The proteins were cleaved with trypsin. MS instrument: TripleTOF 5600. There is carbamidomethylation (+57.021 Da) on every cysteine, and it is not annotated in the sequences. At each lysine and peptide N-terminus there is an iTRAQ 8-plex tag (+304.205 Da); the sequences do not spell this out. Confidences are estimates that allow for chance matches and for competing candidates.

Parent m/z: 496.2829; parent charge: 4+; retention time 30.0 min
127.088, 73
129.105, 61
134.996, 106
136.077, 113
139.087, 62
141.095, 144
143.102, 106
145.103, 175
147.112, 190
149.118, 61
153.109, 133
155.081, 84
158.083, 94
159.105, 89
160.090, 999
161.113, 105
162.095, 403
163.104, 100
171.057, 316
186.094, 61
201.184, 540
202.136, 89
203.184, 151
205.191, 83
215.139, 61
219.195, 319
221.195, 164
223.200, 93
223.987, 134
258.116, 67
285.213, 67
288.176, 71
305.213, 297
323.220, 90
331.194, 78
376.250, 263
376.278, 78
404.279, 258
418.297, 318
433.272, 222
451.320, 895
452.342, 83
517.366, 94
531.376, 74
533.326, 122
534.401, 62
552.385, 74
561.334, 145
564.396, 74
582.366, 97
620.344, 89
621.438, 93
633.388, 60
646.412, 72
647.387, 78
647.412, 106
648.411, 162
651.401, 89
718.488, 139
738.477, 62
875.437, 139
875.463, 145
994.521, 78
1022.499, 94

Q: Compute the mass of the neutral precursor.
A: The m/z less the proton mass (1.00728), all multiplied by 4, is 1981.102 Da.

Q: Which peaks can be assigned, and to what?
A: 451.32 -> y1, 564.40 -> y2, 718.49 -> y4, 376.25 -> b1, 433.27 -> b2, 561.33 -> b3, 875.46 -> b6, 533.33 -> a3, 305.21 -> tag ion

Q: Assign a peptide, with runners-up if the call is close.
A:
* AGQQEGFLEPGLK	0.99

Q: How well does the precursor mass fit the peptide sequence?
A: Compared with the calculated m/z (496.2846), the error amounts to -3.5 ppm.

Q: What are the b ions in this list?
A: b1, b2, b3 and b6.

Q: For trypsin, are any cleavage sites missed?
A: None present.